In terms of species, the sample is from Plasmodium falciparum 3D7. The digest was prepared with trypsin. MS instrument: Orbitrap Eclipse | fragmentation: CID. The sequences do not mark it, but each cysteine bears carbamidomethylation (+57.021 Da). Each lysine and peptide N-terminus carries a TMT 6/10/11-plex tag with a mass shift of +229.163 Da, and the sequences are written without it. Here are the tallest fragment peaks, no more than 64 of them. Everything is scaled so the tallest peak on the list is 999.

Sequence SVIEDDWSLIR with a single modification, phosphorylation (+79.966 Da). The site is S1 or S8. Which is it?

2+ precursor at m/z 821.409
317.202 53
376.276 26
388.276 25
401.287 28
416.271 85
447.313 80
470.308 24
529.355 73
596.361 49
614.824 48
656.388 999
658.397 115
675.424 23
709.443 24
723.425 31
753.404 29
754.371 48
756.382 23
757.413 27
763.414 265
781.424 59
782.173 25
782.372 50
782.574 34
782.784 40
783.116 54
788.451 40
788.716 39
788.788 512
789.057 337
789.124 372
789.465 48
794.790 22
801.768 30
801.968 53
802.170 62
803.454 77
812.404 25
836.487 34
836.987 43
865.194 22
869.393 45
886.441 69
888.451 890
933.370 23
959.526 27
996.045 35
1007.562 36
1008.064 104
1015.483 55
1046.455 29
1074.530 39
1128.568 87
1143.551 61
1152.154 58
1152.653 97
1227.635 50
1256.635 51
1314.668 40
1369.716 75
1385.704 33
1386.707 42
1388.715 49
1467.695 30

It is on S8, making the peptide SVIEDDWS(+79.97)LIR. The modification must be on S8, not on S1, to fit b2 at 416.271, b4 at 658.397 and b6 at 888.451.

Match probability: 99%
Fragment ions:
317.20: b1
388.28: a2
401.29: y3
416.27: b2
470.31: y4-H3PO4
529.36: b3
656.39: y5-H3PO4
658.40: b4
754.37: y5
812.40: precursor-H2O^2
869.39: y6
886.44: y7-H3PO4
888.45: b6
1015.48: y8-H3PO4
1074.53: b7
1128.57: y9-H3PO4
1143.55: b8-H3PO4
1227.64: y10-H3PO4
1256.64: b9-H3PO4
1369.72: b10-H3PO4
1467.70: b10